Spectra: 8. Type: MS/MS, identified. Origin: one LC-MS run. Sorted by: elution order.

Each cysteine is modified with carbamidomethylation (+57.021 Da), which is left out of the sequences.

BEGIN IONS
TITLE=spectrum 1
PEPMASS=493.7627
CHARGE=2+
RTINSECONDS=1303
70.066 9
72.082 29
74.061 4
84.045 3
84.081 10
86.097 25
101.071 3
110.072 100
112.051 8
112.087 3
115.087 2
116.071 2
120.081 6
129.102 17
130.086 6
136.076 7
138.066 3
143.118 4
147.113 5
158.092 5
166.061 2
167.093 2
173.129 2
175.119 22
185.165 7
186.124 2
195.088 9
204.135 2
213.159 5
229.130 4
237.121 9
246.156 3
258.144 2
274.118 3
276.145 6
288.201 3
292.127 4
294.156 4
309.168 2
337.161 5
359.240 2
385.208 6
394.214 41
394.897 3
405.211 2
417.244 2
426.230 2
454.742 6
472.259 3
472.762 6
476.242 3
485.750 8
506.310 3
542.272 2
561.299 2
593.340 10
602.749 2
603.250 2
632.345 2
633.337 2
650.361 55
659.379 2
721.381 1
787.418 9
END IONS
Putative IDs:
1. (carb)-GVHGSFLAR (very strong)
Fragment ions:
- 110.072: immonium H
- 650.361: y6
- 394.214: y7^2
- 72.082: immonium V
- 86.097: immonium L/I
- 175.119: y1
- 593.340: y5
- 787.418: y7
- 195.088: internal HG
- 385.208: y7-H2O^2
- 120.081: immonium F
- 158.092: y1-NH3
- 337.161: b3
- 294.156: internal VHG
- 292.127: internal GSF
- 229.130: y2-NH3
- 274.118: internal GSF-H2O
- 112.087: immonium R-NH3
- 506.310: y4
- 246.156: y2
- 633.337: y6-NH3
- 359.240: y3
- 632.345: y6-H2O
- 309.168: a3
- 167.093: internal HG-CO
- 405.211: internal GSFL

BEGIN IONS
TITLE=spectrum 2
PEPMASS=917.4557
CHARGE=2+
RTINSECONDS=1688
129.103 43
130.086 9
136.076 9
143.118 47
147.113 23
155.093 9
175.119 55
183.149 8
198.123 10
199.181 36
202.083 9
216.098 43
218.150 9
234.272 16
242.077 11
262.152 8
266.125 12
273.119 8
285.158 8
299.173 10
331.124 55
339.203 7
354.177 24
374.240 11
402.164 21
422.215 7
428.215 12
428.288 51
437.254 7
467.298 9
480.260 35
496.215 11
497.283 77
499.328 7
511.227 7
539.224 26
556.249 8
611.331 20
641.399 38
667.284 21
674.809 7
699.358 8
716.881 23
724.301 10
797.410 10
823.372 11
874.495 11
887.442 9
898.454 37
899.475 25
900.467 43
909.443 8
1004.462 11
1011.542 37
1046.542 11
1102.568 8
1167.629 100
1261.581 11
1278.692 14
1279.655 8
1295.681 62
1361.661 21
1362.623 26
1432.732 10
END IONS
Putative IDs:
1. (carb)-SEAAHQGVITWNPPQR (very strong)
Fragment ions:
- 1167.629: y10
- 497.283: y4
- 1295.681: y11
- 175.119: y1
- 331.124: b3
- 1011.542: y8
- 898.454: y7
- 480.260: y4-NH3
- 539.224: b5
- 716.881: y12^2
- 667.284: b6
- 402.164: b4
- 611.331: y5
- 266.125: internal HQ
- 242.077: b2-H2O
- 823.372: b8
- 797.410: y6
- 1432.732: y12
- 724.301: b7
- 285.158: internal QGV
- 422.215: internal HQGV
- 511.227: a5

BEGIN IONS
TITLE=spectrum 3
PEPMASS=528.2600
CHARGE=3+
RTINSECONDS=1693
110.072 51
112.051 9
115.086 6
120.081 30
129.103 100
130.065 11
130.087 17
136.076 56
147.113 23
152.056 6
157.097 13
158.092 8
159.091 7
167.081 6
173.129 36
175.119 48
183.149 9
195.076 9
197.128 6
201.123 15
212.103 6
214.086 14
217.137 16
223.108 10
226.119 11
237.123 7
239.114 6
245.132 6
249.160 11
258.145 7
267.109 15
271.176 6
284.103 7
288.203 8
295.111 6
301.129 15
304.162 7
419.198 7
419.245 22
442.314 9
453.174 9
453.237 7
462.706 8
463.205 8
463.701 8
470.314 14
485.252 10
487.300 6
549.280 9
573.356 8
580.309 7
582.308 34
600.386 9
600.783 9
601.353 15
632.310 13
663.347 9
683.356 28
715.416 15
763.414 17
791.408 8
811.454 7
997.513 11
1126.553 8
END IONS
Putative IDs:
1. (carb)-LYHEADKTYMLR (very strong)
Fragment ions:
- 129.103: a1
- 136.076: immonium Y
- 110.072: immonium H
- 175.119: y1
- 582.308: y4
- 683.356: y5
- 419.245: y3
- 217.137: internal ML-CO
- 301.129: internal YH
- 267.109: internal HE
- 157.097: b1
- 632.310: y10^2
- 997.513: y8
- 453.174: internal HEAD
- 288.203: y2
- 1126.553: y9
- 158.092: y1-NH3
- 811.454: y6
- 245.132: internal ML
- 271.176: y2-NH3
- 239.114: internal HE-CO
- 295.111: internal YM

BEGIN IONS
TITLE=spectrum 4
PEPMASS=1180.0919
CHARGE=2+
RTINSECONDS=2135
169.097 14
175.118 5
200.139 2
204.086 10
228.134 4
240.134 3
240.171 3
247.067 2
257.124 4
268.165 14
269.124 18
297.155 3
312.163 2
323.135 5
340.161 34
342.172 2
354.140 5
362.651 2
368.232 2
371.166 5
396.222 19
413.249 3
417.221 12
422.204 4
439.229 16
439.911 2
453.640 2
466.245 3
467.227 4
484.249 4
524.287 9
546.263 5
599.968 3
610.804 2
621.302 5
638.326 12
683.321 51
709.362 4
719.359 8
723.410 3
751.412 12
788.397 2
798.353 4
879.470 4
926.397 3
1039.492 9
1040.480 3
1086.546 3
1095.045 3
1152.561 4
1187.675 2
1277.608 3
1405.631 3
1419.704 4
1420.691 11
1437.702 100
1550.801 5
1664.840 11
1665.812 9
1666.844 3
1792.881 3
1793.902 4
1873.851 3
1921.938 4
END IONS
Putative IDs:
1. (carb)-GAPAVQQNIPSTLLQDHENQR (very strong)
Fragment ions:
- 1437.702: y12
- 683.321: y5
- 340.161: b4
- 396.222: internal PAVQ
- 269.124: b3
- 439.229: b5
- 268.165: internal PAV
- 169.097: internal AP
- 638.326: internal PAVQQN
- 417.221: y3
- 1420.691: y12-NH3
- 1664.840: y14
- 1039.492: y8
- 719.359: y12^2
- 371.166: internal QQN
- 175.118: y1
- 1550.801: y13
- 546.263: y4
- 798.353: y6
- 257.124: internal QQ
- 484.249: internal QQNI
- 1152.561: y9
- 1419.704: y12-H2O
- 228.134: internal VQ
- 926.397: y7
- 1792.881: y15
- 240.134: internal APA
- 200.139: internal VQ-CO

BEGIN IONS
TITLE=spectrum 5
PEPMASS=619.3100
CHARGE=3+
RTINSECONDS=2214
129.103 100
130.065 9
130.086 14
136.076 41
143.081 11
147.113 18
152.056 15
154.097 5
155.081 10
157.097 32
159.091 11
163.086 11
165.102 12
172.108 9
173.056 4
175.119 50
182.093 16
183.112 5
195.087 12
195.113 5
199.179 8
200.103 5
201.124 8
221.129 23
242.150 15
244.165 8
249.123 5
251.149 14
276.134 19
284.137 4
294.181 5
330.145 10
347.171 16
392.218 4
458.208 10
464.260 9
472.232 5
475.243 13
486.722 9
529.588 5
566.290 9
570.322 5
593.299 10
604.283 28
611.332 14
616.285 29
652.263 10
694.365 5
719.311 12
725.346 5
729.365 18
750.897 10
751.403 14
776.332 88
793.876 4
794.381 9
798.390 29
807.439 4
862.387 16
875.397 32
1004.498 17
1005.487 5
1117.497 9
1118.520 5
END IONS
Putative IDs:
1. (carb)-ILHGFKNQVGDENWR (very strong)
Fragment ions:
- 129.103: a1
- 776.332: y6
- 175.119: y1
- 875.397: y7
- 157.097: b1
- 604.283: y4
- 611.332: b5
- 251.149: internal LH
- 475.243: y3
- 719.311: y5
- 195.087: internal HG
- 159.091: immonium W
- 458.208: y3-NH3
- 1117.497: y9
- 464.260: b4
- 529.588: y13^3
- 725.346: y12^2
- 173.056: internal GD
- 793.876: y13^2

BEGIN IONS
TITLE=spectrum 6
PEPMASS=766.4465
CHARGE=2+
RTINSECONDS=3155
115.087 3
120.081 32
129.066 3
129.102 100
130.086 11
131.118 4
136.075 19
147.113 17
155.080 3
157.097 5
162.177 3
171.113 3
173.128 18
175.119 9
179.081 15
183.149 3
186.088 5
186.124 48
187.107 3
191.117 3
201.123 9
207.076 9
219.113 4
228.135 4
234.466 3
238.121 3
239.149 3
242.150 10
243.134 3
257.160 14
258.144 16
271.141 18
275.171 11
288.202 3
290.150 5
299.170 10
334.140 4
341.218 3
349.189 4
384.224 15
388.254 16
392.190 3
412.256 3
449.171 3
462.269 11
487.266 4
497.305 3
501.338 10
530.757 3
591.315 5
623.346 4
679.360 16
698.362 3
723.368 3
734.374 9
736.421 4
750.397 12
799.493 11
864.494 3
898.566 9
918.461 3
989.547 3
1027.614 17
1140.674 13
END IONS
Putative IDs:
1. (carb)-YGKLEVANLLLQK (very strong)
Fragment ions:
- 129.102: y1-H2O
- 136.075: immonium Y
- 1027.614: y9
- 147.113: y1
- 388.254: y3
- 258.144: y2-NH3
- 179.081: a1
- 257.160: y2-H2O
- 799.493: y7
- 275.171: y2
- 130.086: y1-NH3
- 299.170: internal ANL
- 501.338: y4
- 207.076: b1
- 898.566: y8
- 487.266: b4-H2O
- 918.461: b8
- 341.218: internal NLL
- 392.190: b3
- 412.256: internal ANLL

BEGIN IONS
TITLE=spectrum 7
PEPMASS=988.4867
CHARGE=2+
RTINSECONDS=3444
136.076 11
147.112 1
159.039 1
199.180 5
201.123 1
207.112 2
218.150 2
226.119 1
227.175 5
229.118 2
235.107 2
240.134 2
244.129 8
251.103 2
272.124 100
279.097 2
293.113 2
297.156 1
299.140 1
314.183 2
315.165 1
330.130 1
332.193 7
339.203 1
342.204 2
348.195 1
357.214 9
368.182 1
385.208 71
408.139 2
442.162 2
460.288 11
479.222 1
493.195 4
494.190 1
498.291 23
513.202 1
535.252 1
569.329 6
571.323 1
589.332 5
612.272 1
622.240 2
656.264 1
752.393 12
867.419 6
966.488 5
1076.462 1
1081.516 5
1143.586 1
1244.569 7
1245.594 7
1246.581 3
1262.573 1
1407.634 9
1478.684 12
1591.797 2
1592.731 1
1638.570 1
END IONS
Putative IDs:
1. (carb)-DLLIAYYDVDYEKNAK (very strong)
Fragment ions:
- 272.124: b2
- 385.208: b3
- 498.291: b4
- 1478.684: y12
- 752.393: y6
- 460.288: y4
- 136.076: immonium Y
- 357.214: a3
- 1407.634: y11
- 244.129: a2
- 1244.569: y10
- 332.193: y3
- 569.329: b5
- 867.419: y7
- 1081.516: y9
- 966.488: y8
- 589.332: y5
- 227.175: internal LL
- 199.180: internal LL-CO
- 493.195: internal YDVD
- 251.103: internal YD-CO
- 442.162: internal YYD
- 408.139: internal DYE
- 279.097: internal YD
- 314.183: y3-H2O
- 218.150: y2
- 235.107: internal AY
- 207.112: internal AY-CO
- 293.113: internal YE
- 571.323: y5-H2O
- 315.165: y3-NH3
- 535.252: internal YEKN
- 147.112: y1
- 201.123: y2-NH3
- 330.130: internal DVD
- 159.039: b1

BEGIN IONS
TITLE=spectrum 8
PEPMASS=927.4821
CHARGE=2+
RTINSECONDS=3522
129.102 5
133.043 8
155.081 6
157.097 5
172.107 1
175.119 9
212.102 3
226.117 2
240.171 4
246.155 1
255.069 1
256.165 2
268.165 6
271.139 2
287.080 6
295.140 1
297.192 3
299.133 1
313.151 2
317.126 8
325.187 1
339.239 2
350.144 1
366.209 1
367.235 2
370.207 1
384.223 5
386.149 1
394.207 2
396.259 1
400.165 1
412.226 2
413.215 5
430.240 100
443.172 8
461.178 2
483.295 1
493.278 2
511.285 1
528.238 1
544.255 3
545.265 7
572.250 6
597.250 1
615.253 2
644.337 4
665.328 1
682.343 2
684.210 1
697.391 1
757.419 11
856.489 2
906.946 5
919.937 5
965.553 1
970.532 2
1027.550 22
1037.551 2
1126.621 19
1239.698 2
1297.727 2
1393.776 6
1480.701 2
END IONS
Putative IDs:
1. (carb)-LCSGPGIVGNVLVDPSAR (very strong)
Fragment ions:
- 430.240: y4
- 1027.550: y10
- 1126.621: y11
- 757.419: y7
- 175.119: y1
- 317.126: b2
- 133.043: immonium C(cam)
- 443.172: b4-H2O
- 545.265: y5
- 155.081: internal GP
- 1393.776: y14
- 268.165: internal PGI
- 129.102: a1
- 413.215: y4-NH3
- 157.097: b1
- 384.223: internal IVGN
- 644.337: y6
- 212.102: internal GPG
- 412.226: y4-H2O
- 856.489: y8
- 615.253: b6
- 461.178: b4
- 367.235: internal PGIV
- 970.532: y9
- 1239.698: y12
- 271.139: internal VGN
- 325.187: internal GPGI
- 597.250: b6-H2O
- 299.133: internal SGPG
- 246.155: y2
- 386.149: b3-H2O
- 370.207: internal VGNV
- 528.238: y5-NH3
- 697.391: y14^2

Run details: Biological source: Homo sapiens. Recorded for this sample: material: lung tissue; clinical group: lung squamous cell carcinoma tumor; method: label-free LC-MS/MS, Q Exactive, basic reversed-phase fractionation; fraction: bRPLC fraction 04. Peptides were produced with trypsin as the protease. Fragmentation type: HCD.